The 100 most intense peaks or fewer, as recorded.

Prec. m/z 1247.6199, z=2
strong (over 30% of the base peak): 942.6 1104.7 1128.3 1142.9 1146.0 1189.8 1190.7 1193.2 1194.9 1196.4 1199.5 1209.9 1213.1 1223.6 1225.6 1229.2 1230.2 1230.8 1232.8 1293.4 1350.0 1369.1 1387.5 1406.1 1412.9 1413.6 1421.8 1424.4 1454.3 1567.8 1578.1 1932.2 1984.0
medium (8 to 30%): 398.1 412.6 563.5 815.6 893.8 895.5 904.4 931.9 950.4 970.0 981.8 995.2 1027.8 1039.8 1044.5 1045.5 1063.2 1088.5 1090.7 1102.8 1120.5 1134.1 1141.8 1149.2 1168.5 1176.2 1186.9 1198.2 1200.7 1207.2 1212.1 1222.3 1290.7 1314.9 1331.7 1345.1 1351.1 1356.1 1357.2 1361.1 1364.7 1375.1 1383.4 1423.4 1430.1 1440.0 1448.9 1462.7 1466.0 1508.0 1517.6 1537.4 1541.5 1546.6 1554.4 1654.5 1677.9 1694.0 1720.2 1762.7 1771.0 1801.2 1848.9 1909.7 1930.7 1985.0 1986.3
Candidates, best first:
#1 AILGGVYTAAEVYMLTDYSPGFR	0.99
PTMs: none
Molecular formula: C115H172N26O34S
Calculated monoisotopic mass: 2493.2250 Da
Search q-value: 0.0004
Measured neutral mass: 2493.225 Da
Order not shown by the fragments: A1-G5, Y7-T8, T16-Y18, S19-R23
Fragment assignments: 412.6 b5, 563.5 y5, 942.6 y8, 1146.0 b12, 1186.9 y10, 1350.0 y11, 1351.1 y11 isotope, 1440.0 b14, 1448.9 y12, 1578.1 y13, 1720.2 y15, 1932.2 b18, 1984.0 y17, 1985.0 y17 isotope

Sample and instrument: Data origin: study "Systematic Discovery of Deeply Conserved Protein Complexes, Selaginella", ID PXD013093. Organism(s): Selaginella moellendorffii. Peptides were produced with trypsin as the protease. Instrument = Orbitrap Fusion Lumos. Fragment tolerance: 0.5 m/z.